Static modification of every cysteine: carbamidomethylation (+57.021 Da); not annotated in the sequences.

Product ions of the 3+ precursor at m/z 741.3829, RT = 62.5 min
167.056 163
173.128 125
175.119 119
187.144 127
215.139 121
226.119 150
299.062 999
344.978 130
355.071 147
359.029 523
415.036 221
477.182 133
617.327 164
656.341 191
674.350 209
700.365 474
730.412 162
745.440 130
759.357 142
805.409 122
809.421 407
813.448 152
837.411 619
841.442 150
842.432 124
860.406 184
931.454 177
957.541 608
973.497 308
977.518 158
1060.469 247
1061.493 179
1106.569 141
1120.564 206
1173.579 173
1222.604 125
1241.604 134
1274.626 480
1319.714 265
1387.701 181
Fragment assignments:
y5 617.327
y6 730.412
y8 973.497
y9 1120.564
b6 700.365
b7 813.448
y7-NH3 841.442
Match: KQQESVISTTFDQLNNLEK, 90%
PTMs: none | Monoisotopic mass: 2221.1226 Da | Precursor error: +1.9 ppm | Backbone bonds with an ion: 6 of 18

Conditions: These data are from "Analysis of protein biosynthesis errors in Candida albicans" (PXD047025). The specimen is from Candida albicans. Recorded for this sample: strain: T0; genotype: wild type; material: cells; medium: YPD; time: exponential phase (OD 1.0-1.5). Digestion: trypsin. Data acquired on Q Exactive.